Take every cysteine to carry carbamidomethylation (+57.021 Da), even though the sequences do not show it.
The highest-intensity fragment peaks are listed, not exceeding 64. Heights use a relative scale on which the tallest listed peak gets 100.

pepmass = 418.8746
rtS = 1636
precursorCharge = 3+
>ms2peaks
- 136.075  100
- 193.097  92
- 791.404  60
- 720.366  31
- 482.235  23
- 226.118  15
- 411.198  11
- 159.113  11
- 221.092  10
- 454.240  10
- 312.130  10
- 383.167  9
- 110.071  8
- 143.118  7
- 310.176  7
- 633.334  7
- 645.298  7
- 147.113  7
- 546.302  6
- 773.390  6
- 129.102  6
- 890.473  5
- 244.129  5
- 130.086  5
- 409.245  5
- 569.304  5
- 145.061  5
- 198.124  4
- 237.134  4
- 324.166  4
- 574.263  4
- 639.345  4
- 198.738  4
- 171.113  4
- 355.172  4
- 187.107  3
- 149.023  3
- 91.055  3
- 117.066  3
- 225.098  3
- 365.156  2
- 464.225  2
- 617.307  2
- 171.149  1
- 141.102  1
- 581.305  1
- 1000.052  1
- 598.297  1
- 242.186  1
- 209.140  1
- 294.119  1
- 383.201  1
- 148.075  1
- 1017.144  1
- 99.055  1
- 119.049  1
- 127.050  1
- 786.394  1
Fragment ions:
110.071: imm H
117.066: int. GS-CO
127.050: int. GS-H2O
129.102: y1-H2O
130.086: y1-NH3
136.075: imm Y
143.118: int. VA-CO
145.061: int. GS
147.113: y1
159.113: int. SV-CO
171.113: int. VA
187.107: int. SV
193.097: a2
209.140: int. HV-CO
221.092: b2
225.098: int. SH
226.118: int. GSV-H2O
237.134: int. HV
244.129: int. GSV
294.119: int. SSH-H2O
310.176: y2
312.130: int. SSH
324.166: int. SHV
383.167: int. ASSH
409.245: y3
411.198: int. SSHV
546.302: y4
633.334: y5
720.366: y6
773.390: y7-H2O
791.404: y7
890.473: y8
Leading candidate: GYGSVASSHVYK (near certain, 99%)
PTMs: none; Theoretical neutral mass: 1253.6041 Da; Error: -1.7 ppm; Explained intensity: 83%; Cleavages seen: 9 of 11; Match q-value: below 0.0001; Source protein: LIM zinc-binding domain-containing protein (c7454_g2_i1, A0A146MHL9); Organism: Schistosoma mansoni

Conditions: Taxon: Schistosoma mansoni. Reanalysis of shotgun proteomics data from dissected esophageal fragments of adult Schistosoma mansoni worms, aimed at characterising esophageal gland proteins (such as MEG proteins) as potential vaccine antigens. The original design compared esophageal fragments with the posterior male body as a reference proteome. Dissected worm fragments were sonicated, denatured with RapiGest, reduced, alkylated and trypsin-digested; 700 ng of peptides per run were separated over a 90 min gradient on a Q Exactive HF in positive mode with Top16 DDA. Sample conditions: material: esophageal fragment of adult worm; time: adult, 45 days after mouse infection. Protease: trypsin. Spectra from Q Exactive HF.